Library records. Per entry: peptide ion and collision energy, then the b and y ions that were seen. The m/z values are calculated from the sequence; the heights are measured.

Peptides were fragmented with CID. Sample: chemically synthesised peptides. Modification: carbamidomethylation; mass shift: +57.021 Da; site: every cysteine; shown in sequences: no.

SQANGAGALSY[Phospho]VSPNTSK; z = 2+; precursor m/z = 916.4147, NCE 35
[
287.135, 1 [b3]
335.193, 5 [y3]
401.178, 5 [b4]
449.235, 5 [y4]
458.199, 3 [b5]
529.237, 10 [b6]
546.288, 79 [y5]
586.258, 4 [b7]
623.789, 2 [y11²⁺]
633.320, 100 [y6]
657.295, 14 [b8]
687.819, 3 [y13²⁺]
716.329, 6 [y14²⁺]
732.389, 36 [y7]
770.379, 16 [b9]
773.351, 10 [y15²⁺]
808.869, 41 [y16²⁺]
857.411, 6 [b10]
872.899, 5 [y17²⁺]
975.418, 33 [y8]
1062.450, 69 [y9]
1100.441, 10 [b11]
1175.534, 61 [y10]
1199.509, 43 [b12]
1246.572, 18 [y11]
1286.541, 41 [b13]
1303.593, 67 [y12]
1374.630, 11 [y13]
1431.652, 20 [y14]
1497.637, 4 [b15]
1545.694, 6 [y15]
1598.685, 5 [b16]
1616.732, 4 [y16]
1685.717, 3 [b17]
]

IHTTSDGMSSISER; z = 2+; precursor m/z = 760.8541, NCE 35
[
251.150, 35 [b2]
304.162, 2 [y2]
352.198, 11 [b3]
391.194, 12 [y3]
405.195, 1 [y7²⁺]
422.187, 2 [b8²⁺]
453.246, 4 [b4]
465.703, 2 [b9²⁺]
491.219, 1 [y9²⁺]
504.278, 12 [y4]
509.219, 2 [b10²⁺]
534.735, 3 [y10²⁺]
540.278, 4 [b5]
591.310, 8 [y5]
609.277, 1 [b12²⁺]
635.783, 4 [y12²⁺]
655.305, 24 [b6]
673.798, 6 [b13²⁺]
678.342, 20 [y6]
704.312, 51 [y13²⁺]
712.326, 9 [b7]
809.382, 3 [y7]
843.367, 11 [b8]
866.404, 39 [y8]
930.399, 5 [b9]
981.431, 14 [y9]
1017.431, 5 [b10]
1068.463, 26 [y10]
1130.515, 6 [b11]
1169.510, 41 [y11]
1217.547, 3 [b12]
1270.558, 100 [y12]
1346.589, 4 [b13]
]

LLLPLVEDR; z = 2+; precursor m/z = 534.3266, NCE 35
[
227.175, 30 [b2]
290.146, 2 [y2]
340.259, 23 [b3]
364.701, 14 [y6²⁺]
419.188, 4 [y3]
421.243, 42 [y7²⁺]
437.312, 1 [b4]
477.785, 1 [y8²⁺]
518.257, 3 [y4]
550.396, 1 [b5]
631.341, 3 [y5]
649.465, 3 [b6]
728.394, 100 [y6]
841.478, 29 [y7]
]

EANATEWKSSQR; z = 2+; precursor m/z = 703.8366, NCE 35
[
303.178, 4 [y2]
315.130, 9 [b3]
386.167, 5 [b4]
390.210, 19 [y3]
396.212, 3 [y6²⁺]
460.733, 4 [y7²⁺]
477.242, 98 [y4]
487.215, 4 [b5]
511.257, 11 [y8²⁺]
546.775, 19 [y9²⁺]
552.751, 1 [b10²⁺]
603.797, 59 [y10²⁺]
605.337, 56 [y5]
616.257, 8 [b6]
639.315, 37 [y11²⁺]
791.416, 100 [y6]
802.337, 9 [b7]
920.458, 58 [y7]
930.432, 4 [b8]
1017.464, 6 [b9]
1021.506, 61 [y8]
1092.543, 14 [y9]
1104.496, 2 [b10]
1206.586, 5 [y10]
1232.554, 4 [b11]
]

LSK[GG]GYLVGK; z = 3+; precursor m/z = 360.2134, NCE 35
[
147.113, 4 [y1]
152.105, 6 [y3²⁺]
201.123, 30 [b2]
204.134, 21 [y2]
208.647, 18 [y4²⁺]
222.134, 4 [b3²⁺]
250.645, 2 [b4²⁺]
290.179, 7 [y5²⁺]
303.203, 80 [y3]
318.689, 43 [y6²⁺]
332.177, 19 [b5²⁺]
388.719, 26 [b6²⁺]
416.287, 63 [y4]
438.253, 11 [b7²⁺]
439.758, 43 [y7²⁺]
443.261, 4 [b3]
466.764, 1 [b8²⁺]
483.274, 100 [y8²⁺]
500.283, 16 [b4]
579.350, 3 [y5]
636.372, 6 [y6]
663.346, 18 [b5]
776.430, 6 [b6]
]

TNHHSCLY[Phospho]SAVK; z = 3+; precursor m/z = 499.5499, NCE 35
[
147.113, 5 [y1]
159.113, 2 [y3²⁺]
216.098, 21 [b2]
245.611, 4 [b4²⁺]
246.181, 9 [y2]
289.128, 7 [b5²⁺]
317.218, 4 [y3]
324.144, 1 [y5²⁺]
353.157, 4 [b3]
369.143, 17 [b6²⁺]
380.686, 11 [y6²⁺]
404.250, 12 [y4]
425.685, 13 [b7²⁺]
460.701, 23 [y7²⁺]
490.216, 96 [b4]
504.217, 3 [y8²⁺]
547.200, 18 [b8²⁺]
572.746, 29 [y9²⁺]
577.248, 8 [b5]
590.716, 12 [b9²⁺]
626.234, 22 [b10²⁺]
641.276, 100 [y10²⁺]
647.280, 43 [y5]
675.768, 10 [b11²⁺]
698.297, 11 [y11²⁺]
737.278, 5 [b6]
760.364, 40 [y6]
850.362, 3 [b7]
920.395, 3 [y7]
1007.427, 4 [y8]
1251.461, 2 [b10]
]